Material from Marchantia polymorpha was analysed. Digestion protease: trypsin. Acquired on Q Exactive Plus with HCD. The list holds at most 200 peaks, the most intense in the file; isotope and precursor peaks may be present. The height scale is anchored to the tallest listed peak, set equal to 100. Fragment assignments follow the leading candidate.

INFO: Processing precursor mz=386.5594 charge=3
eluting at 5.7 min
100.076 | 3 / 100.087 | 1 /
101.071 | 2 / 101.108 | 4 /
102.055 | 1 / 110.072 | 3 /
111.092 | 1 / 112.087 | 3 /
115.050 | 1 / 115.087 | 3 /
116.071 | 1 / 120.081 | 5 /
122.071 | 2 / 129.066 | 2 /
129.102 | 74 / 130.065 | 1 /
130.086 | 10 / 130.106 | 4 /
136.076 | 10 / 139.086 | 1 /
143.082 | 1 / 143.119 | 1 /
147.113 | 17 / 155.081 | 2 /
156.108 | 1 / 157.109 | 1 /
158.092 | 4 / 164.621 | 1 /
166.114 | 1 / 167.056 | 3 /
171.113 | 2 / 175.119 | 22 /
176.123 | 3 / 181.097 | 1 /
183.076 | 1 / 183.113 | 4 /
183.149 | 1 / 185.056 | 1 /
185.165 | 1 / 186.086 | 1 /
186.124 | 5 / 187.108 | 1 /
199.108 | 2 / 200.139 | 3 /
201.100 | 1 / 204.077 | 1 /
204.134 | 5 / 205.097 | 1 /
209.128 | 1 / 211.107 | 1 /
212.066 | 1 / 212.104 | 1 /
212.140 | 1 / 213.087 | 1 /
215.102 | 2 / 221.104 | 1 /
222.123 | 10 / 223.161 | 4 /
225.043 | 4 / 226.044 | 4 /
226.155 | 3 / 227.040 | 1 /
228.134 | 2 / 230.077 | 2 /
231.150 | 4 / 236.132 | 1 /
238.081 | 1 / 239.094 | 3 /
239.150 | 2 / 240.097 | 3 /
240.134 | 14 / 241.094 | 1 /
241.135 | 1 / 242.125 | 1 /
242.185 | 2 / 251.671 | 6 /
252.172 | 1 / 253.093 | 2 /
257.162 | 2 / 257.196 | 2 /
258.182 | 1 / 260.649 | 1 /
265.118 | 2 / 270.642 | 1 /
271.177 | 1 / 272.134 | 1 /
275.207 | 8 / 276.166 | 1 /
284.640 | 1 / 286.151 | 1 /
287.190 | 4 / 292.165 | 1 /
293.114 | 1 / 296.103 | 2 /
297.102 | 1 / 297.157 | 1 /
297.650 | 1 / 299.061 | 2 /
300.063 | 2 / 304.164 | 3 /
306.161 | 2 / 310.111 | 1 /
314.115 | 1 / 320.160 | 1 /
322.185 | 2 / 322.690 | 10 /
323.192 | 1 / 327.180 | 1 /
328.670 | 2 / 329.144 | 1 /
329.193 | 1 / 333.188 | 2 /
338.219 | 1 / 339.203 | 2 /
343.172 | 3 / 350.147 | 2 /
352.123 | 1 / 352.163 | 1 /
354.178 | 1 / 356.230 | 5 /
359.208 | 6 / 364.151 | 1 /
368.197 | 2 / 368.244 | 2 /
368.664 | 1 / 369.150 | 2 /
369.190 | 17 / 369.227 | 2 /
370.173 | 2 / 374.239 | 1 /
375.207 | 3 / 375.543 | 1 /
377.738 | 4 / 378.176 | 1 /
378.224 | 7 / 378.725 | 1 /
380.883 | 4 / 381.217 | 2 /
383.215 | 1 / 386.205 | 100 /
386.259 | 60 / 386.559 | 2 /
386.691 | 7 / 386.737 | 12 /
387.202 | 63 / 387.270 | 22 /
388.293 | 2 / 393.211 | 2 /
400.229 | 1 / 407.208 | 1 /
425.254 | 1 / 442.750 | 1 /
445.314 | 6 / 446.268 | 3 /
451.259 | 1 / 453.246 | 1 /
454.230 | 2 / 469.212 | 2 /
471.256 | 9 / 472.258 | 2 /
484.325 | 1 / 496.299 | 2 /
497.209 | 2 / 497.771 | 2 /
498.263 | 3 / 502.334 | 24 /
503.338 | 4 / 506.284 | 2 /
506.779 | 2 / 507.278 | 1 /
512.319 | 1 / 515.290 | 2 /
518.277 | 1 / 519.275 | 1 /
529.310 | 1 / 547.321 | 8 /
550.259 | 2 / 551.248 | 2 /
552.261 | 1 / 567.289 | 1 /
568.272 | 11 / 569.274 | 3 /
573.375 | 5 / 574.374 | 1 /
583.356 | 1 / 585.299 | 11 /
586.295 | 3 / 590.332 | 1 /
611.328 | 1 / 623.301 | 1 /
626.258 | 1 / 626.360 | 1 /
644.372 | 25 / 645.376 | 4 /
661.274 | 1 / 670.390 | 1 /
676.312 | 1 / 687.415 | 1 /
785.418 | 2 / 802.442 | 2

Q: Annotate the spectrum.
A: y1 +K (147.113); y2 +K (275.207); y3 +L (388.293); y4 +G (445.314); y4(2+) (223.161); y5 +G (502.334); y5(2+) (251.671); y6 +A (573.375); y6(2+) (287.190); y7 +N (687.415); y8 +D (802.442); y9(2+) +V (451.259); y10(2+) +Q (515.290); b2 +KQ (257.162); b3 +V (356.230); b4 +D (471.256); b4(2+) (236.132); b5 +N (585.299); b6(2+) +A (328.670); b10(2+) (506.284); y1-H2O (129.102); y1-NH3 (130.086); y2-H2O (257.196); y2-NH3 (258.182); y7-NH3 (670.390); y8-NH3 (785.418); y8-NH3(2+) (393.211); y9-NH3(2+) (442.750); y10-NH3(2+) (506.779); b2-H2O (239.150); b2-NH3 (240.134); b2-H2O(2+) (120.081); b3-H2O (338.219); b3-NH3 (339.203); b4-H2O (453.246); b4-NH3 (454.230); b5-H2O (567.289); b5-NH3 (568.272); b5-NH3(2+) (284.640); b6-NH3(2+) (320.160); b10-NH3(2+) (497.771); a1 (101.108); prec-NH3(3+) (380.883); prec(3+) (386.559); int AGG (186.086); int GGL (228.134); int VDN (329.144); imm(Q) (101.071); y1-H2O iso1 (130.106); b2-NH3 iso1 (241.135); y5(2+) iso1 (252.172); prec-NH3(3+) iso1 (381.217); b4 iso1 (472.258); y5 iso1 (503.338); y10-NH3(2+) iso1 (507.278); b5-NH3 iso1 (569.274); y6 iso1 (574.374)

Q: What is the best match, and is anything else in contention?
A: KQVDNAGGLKK
Confidence: very strong
Also possible: -